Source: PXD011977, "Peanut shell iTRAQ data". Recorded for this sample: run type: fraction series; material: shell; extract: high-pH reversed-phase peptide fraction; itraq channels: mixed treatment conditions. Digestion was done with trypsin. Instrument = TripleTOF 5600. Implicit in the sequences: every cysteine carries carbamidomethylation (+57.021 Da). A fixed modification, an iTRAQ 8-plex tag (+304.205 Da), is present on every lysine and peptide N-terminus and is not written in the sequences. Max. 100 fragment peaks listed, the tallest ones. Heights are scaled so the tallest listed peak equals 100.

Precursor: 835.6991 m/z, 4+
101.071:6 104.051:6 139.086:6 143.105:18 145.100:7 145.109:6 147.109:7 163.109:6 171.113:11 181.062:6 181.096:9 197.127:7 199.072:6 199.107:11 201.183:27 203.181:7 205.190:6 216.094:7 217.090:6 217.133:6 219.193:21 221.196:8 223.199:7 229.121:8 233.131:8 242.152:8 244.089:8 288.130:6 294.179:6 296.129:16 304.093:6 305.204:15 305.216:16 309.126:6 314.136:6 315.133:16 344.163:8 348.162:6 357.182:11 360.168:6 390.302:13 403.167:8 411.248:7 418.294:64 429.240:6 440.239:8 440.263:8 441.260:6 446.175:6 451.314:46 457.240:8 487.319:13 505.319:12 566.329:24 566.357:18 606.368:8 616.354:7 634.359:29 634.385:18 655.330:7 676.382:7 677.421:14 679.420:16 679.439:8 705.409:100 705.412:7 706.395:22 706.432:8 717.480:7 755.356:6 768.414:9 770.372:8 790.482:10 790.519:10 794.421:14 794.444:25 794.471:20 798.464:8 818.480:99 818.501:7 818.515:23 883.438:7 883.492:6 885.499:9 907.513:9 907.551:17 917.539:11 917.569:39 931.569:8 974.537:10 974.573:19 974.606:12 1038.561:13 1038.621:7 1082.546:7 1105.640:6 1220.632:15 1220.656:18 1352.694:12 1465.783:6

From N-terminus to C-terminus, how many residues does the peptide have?
Peptide length = 25 residues.

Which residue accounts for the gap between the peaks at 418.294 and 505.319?
Spacing 87.025 -> serine (S), residue mass 87.032.

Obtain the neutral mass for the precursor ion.
In daltons, 3338.767, from (m/z − 1.00728) × 4.

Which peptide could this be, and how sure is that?
ISEALVGMDPTLQSQIDQAMIDLDK
Estimated confidence: 0.99

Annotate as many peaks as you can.
451.314 y1 +K | 679.420 y3 +LD | 794.444 y4 +D | 907.551 y5 +I | 1038.561 y6 +M | 1352.694 y9 +DQA | 1465.783 y10 +I | 418.294 b1 +I | 505.319 b2 +S | 634.359 b3 +E | 705.409 b4 +A | 818.501 b5 +L | 917.569 b6 +V | 974.573 b7 +G | 1105.640 b8 +M | 1220.656 b9 +D | 487.319 b2-H2O | 616.354 b3-H2O | 390.302 a1 | 606.368 a3 | 304.093 int(GMD) | 457.240 int(LQSQ) | 101.071 imm. Q | 104.051 imm. M

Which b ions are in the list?
b1, b2, b3, b4, b5, b6, b7, b8 and b9.